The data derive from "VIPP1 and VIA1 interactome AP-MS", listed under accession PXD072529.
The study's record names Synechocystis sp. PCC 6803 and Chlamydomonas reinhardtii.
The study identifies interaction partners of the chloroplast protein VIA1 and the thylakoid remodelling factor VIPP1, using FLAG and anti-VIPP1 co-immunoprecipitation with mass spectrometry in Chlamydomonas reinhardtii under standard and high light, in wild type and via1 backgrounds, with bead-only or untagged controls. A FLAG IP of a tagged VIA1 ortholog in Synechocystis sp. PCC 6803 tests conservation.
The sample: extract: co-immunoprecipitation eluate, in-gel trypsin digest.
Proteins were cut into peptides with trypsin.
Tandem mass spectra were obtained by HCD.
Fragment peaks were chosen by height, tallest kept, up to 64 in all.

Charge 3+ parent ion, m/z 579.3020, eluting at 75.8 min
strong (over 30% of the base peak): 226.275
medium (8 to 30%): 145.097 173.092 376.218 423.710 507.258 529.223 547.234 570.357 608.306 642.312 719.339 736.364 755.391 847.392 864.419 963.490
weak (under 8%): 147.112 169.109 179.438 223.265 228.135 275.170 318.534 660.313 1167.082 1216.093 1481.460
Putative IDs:
- TASSAELLVQQTMTQK, probability 99%
Modifications: none
Calculated mass: 1734.8822 Da
Error: +1.1 ppm
Intensity explained: 61%
Backbone bonds with an ion: 11 of 15
Precursor neutral mass: 1734.884 Da
Order not shown by the fragments: T1-A2, S3-E6
Annotation: a2 at 145.097; y1 at 147.112; b2 at 173.092; internal VQ at 228.135; y2 at 275.170; y3 at 376.218; y7-H2O^2 at 423.710; y4 at 507.258; b6-H2O at 529.223; b6 at 547.234; y5 at 608.306; b7-H2O at 642.312; b7 at 660.313; y6-NH3 at 719.339; y6 at 736.364; b8-H2O at 755.391; y7-NH3 at 847.392; y7 at 864.419; y8 at 963.490